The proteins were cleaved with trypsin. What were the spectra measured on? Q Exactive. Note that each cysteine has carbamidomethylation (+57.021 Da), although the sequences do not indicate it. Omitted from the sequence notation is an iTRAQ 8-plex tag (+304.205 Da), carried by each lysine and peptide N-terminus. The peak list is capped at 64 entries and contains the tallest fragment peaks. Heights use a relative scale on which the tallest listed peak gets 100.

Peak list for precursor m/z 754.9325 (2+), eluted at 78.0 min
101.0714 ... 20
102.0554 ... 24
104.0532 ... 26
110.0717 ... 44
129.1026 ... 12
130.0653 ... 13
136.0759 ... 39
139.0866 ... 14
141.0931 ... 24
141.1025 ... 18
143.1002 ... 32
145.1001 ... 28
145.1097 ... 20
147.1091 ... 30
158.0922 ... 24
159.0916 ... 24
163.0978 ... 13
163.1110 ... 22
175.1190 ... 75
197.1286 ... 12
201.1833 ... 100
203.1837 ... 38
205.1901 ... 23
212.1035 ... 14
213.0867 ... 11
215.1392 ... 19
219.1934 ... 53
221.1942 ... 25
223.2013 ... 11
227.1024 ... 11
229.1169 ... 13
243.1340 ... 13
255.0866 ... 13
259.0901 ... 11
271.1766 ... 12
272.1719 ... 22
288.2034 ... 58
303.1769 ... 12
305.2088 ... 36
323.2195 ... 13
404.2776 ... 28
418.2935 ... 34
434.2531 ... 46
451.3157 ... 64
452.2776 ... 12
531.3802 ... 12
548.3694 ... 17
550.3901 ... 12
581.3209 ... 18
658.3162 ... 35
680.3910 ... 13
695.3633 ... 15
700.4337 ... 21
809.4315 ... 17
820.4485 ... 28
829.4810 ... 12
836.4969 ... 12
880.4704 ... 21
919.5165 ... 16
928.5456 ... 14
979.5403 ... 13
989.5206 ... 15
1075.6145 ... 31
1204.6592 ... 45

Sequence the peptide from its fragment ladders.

Neutral precursor mass: 1507.850 Da, from m/z 754.9325 at charge 2+.

Beginning at water plus a proton (19.018), read the y ions from the C-terminus:
y1 175.1190: +156.1012 = R
y2 288.2034: +113.0844 = L/I
y ion 700.4337: +412.2303 = a stretch that the mass alone does not identify
y ion 829.4810: +129.0473 = E
y ion 928.5456: +99.0646 = V
y ion 1075.6145: +147.0689 = F
Delta mass, final y ion to intact peptide (MH+): 433.24 = E with the terminal +304.21

We read the b series from the N-terminus, starting from a proton (1.007):
b1 434.2531: +433.2458 = E with the terminal +304.21
b2 581.3209: +147.0678 = F
b3 680.3910: +99.0701 = V
b4 809.4315: +129.0405 = E
b5 880.4704: +71.0389 = A
b6 979.5403: +99.0699 = V

The complement of y 288.2034 lies 242.12 from b 979.5403: maybe E + L/I, or N + Q; order not shown

Partial sequence: EFVEAV{242.12}LR. L stands for leucine or isoleucine, which have the same mass.

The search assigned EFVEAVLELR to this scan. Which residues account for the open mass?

Gap 242.12 -> LE (242.127)
Total: 1507.855 Da calculated, 1507.850 Da from the precursor.

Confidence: firm
Peak labels: immonium E at 102.06 | y1-NH3 at 158.09 | y1 at 175.12 | y2-NH3 at 271.18 | y2 at 288.20 | b1 at 434.25 | b2 at 581.32 | b3 at 680.39 | y6 at 700.43 | b4 at 809.43 | y7 at 829.48 | b5 at 880.47 | y8 at 928.55 | b6 at 979.54 | y9 at 1075.61